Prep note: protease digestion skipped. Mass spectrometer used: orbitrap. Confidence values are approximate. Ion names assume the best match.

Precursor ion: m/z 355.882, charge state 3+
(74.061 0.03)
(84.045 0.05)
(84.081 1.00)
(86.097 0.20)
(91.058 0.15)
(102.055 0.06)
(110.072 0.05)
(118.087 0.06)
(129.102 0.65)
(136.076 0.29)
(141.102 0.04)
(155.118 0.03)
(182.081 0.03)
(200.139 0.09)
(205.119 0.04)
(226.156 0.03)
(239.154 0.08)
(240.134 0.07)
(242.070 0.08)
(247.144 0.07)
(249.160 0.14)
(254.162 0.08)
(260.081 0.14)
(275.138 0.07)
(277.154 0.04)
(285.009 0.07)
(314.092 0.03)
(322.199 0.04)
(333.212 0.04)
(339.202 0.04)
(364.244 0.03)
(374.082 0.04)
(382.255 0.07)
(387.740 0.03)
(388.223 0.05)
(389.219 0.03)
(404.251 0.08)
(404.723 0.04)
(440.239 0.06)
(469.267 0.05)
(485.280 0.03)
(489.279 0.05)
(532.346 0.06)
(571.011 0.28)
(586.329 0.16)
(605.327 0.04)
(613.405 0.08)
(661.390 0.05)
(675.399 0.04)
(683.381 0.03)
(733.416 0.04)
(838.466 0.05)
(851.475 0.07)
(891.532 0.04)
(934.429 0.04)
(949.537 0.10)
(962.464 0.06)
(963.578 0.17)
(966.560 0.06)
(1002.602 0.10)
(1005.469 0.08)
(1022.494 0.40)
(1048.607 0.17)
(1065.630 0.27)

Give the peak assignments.
ion	m/z
y1+	118.087
y2+	205.119
y3+	333.212
y4+	404.251
y5+	532.346
y6+	661.390
y7++	387.740
y8++	469.267
b2-NH3+	275.138
b3-NH3+	388.223
prec+	1065.630
immonium E-H2O	84.045
immonium K-NH3	84.081
immonium L/I	86.097
immonium E	102.055
immonium Y	136.076

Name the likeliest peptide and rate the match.
#1 KYLEKAKSV - 99%

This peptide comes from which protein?
Protein Hook homolog 3 (HOOK3, Q86VS8), residues 606 to 614.

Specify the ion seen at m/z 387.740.
m/z 387.740 is assigned as y7++, that is, the last 7 residues (LEKAKSV), charge 2+.

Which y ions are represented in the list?
y1, y2, y3, y4, y5, y6, y7 and y8.